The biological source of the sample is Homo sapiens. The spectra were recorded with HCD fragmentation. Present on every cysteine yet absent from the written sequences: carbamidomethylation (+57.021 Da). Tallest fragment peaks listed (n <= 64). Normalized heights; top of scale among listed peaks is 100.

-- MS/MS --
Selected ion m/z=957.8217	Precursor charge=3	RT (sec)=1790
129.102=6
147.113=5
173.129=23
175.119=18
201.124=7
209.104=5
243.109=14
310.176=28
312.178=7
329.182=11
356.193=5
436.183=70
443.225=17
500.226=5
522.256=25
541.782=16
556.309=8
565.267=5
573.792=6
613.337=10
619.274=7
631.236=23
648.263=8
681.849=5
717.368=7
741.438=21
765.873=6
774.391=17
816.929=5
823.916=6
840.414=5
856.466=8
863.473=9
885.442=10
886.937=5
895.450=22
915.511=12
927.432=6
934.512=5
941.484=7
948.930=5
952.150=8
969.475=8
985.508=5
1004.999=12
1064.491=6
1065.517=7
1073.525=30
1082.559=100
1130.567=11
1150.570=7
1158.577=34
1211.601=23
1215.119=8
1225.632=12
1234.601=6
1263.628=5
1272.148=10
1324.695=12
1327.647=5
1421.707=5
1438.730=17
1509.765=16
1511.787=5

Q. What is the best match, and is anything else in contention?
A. SLQNLGIHAGAYHANLEPEDKTTVHR
Estimated confidence: very strong, 99%

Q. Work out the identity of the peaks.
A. 1082.559 y9, 1158.577 y21^2, 1073.525 y19^2, 1211.601 y10, 173.129 a2, 895.450 b17^2, 741.438 y6, 175.119 y1, 1438.730 y12, 443.225 b4, 774.391 b15^2, 541.782 y9^2, 1509.765 y13, 243.109 int QN, 1004.999 y18^2, 1225.632 b12, 1324.695 y11, 329.182 b3, 1272.148 y23^2, 863.473 b8, 1215.119 y22^2, 556.309 b5, 952.150 precursor-NH3^3, 969.475 y17^2, 856.466 y7, 312.178 y2, 201.124 b2, 717.368 b14^2, 765.873 b15-NH3^2, 823.916 y14^2, 1327.647 y24-NH3^2, 356.193 int LQN, 681.849 b13^2, 886.937 b17-NH3^2, 985.508 y8, 934.512 b9, 1421.707 y12-NH3, 1263.628 y23-NH3^2, 209.104 int HA

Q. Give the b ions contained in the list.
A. b2, b3, b4, b5, b8, b9, b12, b13, b14, b15 and b17.